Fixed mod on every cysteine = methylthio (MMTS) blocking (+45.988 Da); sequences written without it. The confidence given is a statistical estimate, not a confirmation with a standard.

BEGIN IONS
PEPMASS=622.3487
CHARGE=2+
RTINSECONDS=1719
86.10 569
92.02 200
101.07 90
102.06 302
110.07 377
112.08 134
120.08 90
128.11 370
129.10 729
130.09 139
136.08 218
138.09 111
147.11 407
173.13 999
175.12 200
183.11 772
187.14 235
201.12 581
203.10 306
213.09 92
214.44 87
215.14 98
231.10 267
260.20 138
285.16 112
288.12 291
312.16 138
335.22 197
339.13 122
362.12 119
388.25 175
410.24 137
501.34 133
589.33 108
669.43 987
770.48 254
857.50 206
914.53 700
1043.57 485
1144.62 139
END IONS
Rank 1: VTEGSTPALQLK, very high, 99%
Modified residues: none | Calculated monoisotopic mass: 1242.6820 Da | Mass error: +0.7 ppm | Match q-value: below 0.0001 | Organism: Diaphorina citri | Observed mass: 1242.683 Da | Order not fixed by the main ion series: P7-A8
Fragment matches: 173.13 (a2) | 669.43 (y6) | 183.11 (b2-H2O) | 129.10 (y1-H2O) | 914.53 (y9) | 201.12 (b2) | 86.10 (immonium L/I) | 1043.57 (y10) | 147.11 (y1) | 203.10 (int(TE-CO)) | 102.06 (immonium E) | 288.12 (int(TEG)) | 231.10 (int(TE)) | 770.48 (y7) | 857.50 (y8) | 335.22 (y6^2+) | 388.25 (y3) | 130.09 (y1-NH3) | 1144.62 (y11) | 260.20 (y2) | 312.16 (b3-H2O) | 410.24 (int(PALQ)) | 501.34 (y4) | 213.09 (int(TE-H2O)) | 101.07 (immonium Q)

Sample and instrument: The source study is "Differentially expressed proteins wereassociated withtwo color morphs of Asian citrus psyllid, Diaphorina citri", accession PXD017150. Organism of origin: Diaphorina citri. The digesting enzyme was trypsin. Instrument of acquisition: Q Exactive.